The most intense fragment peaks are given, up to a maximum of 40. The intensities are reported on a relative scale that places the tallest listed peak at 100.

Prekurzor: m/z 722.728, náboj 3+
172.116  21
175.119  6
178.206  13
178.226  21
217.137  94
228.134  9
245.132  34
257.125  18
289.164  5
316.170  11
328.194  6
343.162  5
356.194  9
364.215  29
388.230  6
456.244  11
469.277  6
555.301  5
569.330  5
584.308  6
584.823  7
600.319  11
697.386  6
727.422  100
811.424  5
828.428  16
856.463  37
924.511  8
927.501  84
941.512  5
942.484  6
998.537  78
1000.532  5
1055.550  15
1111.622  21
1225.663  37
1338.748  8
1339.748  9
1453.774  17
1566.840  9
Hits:
- MIAGQVLDINLAAEPK(gg)VNR (prob. 99%)
Calculated monoisotopic mass: 2165.1627 Da | Share of listed intensity explained: 84% | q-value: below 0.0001 | Protein's organism: Homo sapiens | Residues whose order the peaks leave open: M1-I2, G4-V6, P15-K16
Annotation:
175.119	y1
217.137	a2
228.134	internal QV
245.132	b2
257.125	internal AGQ
289.164	y2
316.170	b3
343.162	internal DIN
356.194	internal AGQV
364.215	y5 2+
388.230	y3
456.244	internal QVLD
600.319	b6
727.422	y5
828.428	b8
856.463	y6
927.501	y7
941.512	b9
998.537	y8
1055.550	b10
1111.622	y9
1225.663	y10
1338.748	y11
1339.748	y11 isotope
1453.774	y12

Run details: Derived from Homo sapiens. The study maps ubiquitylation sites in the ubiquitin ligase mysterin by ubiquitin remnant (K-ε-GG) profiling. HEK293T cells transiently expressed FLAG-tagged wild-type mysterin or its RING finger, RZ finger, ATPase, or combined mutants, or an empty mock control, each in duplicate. Sample conditions: strain: HEK293T; material: cells; genotype: mysterin RZ finger mutant (H4509A) overexpression; extract: K-ε-GG ubiquitin remnant peptide enrichment. The proteins underwent trypsin digestion. Fragmentation was carried out by HCD, with Orbitrap Fusion Lumos as the instrument.